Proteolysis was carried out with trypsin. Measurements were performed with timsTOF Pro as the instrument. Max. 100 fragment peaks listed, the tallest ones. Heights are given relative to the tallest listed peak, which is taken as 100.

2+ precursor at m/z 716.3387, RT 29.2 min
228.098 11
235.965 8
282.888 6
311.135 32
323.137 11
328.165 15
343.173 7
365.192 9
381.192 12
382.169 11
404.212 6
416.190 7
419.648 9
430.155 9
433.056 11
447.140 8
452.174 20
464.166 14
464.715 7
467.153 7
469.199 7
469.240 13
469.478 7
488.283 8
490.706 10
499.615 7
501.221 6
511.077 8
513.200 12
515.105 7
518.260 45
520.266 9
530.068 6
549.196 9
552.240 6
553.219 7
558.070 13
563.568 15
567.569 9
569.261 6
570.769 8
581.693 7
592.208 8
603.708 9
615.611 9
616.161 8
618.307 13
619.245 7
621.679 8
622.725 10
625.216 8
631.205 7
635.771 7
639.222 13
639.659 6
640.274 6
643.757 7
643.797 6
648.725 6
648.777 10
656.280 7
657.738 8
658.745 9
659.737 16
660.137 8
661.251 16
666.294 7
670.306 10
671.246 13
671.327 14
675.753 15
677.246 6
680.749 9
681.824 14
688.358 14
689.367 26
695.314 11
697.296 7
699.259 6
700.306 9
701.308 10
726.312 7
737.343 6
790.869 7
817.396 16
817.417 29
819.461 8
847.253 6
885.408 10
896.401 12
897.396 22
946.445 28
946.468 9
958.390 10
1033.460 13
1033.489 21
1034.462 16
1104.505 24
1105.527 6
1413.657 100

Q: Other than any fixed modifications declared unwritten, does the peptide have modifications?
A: No, nothing to report.

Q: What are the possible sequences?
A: QAQASEEGINQEK (almost certain, 99%)

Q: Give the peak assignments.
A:
mz,ion
311.135,b3-17
328.165,b3
381.192,b4-18
382.169,b4-17
404.212,y3
464.715,y8-18^2+
469.199,b5-17
501.221,y4-17
518.260,y4
643.797,y12-17^2+
671.327,y6-17
688.358,y6
726.312,b7-18
817.396,y7
896.401,b9-18
897.396,b9-17
946.445,y8
1033.489,y9
1104.505,y10

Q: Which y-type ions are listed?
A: y3, y4, y6, y7, y8, y9 and y10.